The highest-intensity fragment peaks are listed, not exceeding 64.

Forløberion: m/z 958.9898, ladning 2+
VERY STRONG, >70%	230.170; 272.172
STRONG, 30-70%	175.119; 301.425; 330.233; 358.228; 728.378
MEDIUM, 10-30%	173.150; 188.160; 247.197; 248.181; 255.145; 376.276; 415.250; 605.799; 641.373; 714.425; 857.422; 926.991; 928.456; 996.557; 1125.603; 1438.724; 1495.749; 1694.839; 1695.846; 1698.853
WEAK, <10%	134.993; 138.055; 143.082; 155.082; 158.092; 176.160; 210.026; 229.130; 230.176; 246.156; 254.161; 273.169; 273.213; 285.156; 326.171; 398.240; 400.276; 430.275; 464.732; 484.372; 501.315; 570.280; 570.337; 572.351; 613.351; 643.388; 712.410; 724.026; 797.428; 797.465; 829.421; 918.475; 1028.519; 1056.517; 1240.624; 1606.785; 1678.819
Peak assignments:
  175.119 y1
  246.156 y2
  430.275 y4
  501.315 y5
  572.351 y6
  643.388 y7
  714.425 y8
  358.228 b1
  415.250 b2
  613.351 b4
  728.378 b5
  857.422 b6
  928.456 b7
  1056.517 b8
  158.092 y1-NH3
  229.130 y2-NH3
  797.465 y9-CH4SO
  996.557 y11-CH4SO
  1125.603 y12-CH4SO
  1240.624 y13-CH4SO
  1438.724 y15-CH4SO
  1495.749 y16-CH4SO
  330.233 a1
  829.421 a6
  1028.519 a8
  926.991 precursor-CH4SO 2+
  285.156 AAAA internal
  230.170 whole tag
First choice: (+229.16)-QGPTDEAQM(+15.99)AAAAALAR (secure, 99%)
Precursor error: +1.3 ppm; Share of listed intensity explained: 56%; Protein match: UBX domain-containing protein 6 (Ubxn6, Q99PL6); Neutral mass: 1915.965 Da

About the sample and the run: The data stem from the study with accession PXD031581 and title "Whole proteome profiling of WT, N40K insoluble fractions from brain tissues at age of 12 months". The sample was obtained from Mus musculus. Hippocampus extracted with RIPA; insoluble pellet in 8 M urea/2% SDS, in-gel digestion, TMT labeling, basic pH RP-HPLC into 80 fractions, 2.5 h C18 nanoLC gradient, Q Exactive HF data-dependent MS/MS. Conditions of this sample: run type: fraction series; material: hippocampus; time: 12 months of age; extract: RIPA-insoluble fraction (8 M urea, 2% SDS); tmt mix: wild type and N40K transgenic; fraction: 30. Proteins were subjected to digestion with trypsin. The mass spectrometer used was Q Exactive HF, with HCD as the fragmentation method.